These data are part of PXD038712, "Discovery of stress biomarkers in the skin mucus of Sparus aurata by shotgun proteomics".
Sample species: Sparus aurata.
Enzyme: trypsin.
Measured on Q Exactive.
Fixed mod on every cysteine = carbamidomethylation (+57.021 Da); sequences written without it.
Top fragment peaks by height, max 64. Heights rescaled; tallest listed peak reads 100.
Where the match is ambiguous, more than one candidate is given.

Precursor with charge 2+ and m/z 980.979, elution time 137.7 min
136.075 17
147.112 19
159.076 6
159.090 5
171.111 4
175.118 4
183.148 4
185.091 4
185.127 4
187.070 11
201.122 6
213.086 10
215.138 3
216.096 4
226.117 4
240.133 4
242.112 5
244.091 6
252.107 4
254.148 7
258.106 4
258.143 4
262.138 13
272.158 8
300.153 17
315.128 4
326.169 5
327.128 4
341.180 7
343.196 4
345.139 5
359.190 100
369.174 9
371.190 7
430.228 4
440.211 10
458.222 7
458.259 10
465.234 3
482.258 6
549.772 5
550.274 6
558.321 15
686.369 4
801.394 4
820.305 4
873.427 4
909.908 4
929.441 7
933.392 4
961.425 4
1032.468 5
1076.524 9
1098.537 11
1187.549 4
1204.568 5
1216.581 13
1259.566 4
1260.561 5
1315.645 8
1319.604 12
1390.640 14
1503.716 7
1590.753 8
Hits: {"GEIASLADQFQDDLVPDK": "99%"}
Formula: C85H133N21O32; Monoisotopic mass: 1959.9426 Da; Share of listed intensity explained: 61%; Cleavages seen: 14 of 17; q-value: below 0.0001; Observed mass: 1959.943 Da; Stretches of unproven order: G1-E2, F10-Q11, D13-L14
Peaks accounted for: y1 147.112 | y2 262.138 | y3 359.190 | y4 458.259 | y6 686.369 | y7 801.394 | y9 1076.524 | y10 1204.568 | y11 1319.604 | y12 1390.640 | y14 1590.753 | b2 187.070 | b3 300.153 | b4 371.190 | b5 458.222 | y3-18 341.180 | y10-17 1187.549 | b5-18 440.211 | a2 159.076 | a3 272.158 | a4 343.196 | a5 430.228 | int PD-28 185.091 | int IA 185.127 | int SL 201.122 | int PD 213.086 | int DQ-28 216.096 | int DQ 244.091 | int ADQ 315.128